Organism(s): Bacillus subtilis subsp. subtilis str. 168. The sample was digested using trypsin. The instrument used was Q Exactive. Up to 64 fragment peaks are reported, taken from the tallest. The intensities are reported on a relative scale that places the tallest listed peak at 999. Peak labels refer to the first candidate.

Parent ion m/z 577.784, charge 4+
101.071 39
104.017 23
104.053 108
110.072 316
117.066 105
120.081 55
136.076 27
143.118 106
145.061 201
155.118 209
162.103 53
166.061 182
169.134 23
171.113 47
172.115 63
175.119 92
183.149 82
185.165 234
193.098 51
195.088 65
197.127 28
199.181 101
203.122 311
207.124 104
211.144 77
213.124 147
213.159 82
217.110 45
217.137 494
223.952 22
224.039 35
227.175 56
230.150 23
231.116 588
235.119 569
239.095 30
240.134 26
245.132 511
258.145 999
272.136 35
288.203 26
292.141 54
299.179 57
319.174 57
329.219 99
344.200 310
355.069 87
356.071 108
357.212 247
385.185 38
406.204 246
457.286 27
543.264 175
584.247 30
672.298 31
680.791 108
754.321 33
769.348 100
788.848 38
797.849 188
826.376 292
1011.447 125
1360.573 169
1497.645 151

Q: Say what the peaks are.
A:
101.071	imm Q
104.053	imm M
110.072	imm H
117.066	a2+
136.076	imm Y
143.118	int(GL-CO)
145.061	b2+
171.113	int(GL)
175.119	y1+
183.149	int(LP-CO)
185.165	int(LV-CO)
195.088	int(HG)
199.181	int(LL-CO)
203.122	int(VM-CO)
207.124	int(PH-CO)
211.144	int(LP)
213.159	int(LV)
217.137	int(ML-CO)
227.175	int(LL)
230.150	a3+
231.116	int(VM)
235.119	int(PH)
240.134	b3-H2O+
245.132	int(ML)
258.145	b3+
272.136	y5++
292.141	int(PHG)
319.174	y3+
329.219	a4+
344.200	int(LVM)
357.212	b4+
385.185	y7++
406.204	y4+
457.286	int(LVML)
543.264	y5+
584.247	int(PHGYE)
672.298	y6+
680.791	y13++
769.348	y7+
788.848	y15-H2O++
797.849	y15++
826.376	y8+
1011.447	y10+
1360.573	y13+
1497.645	y14+

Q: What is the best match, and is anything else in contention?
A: {"SGLVMLLPHGYEGQGPEHSSGR": 0.99}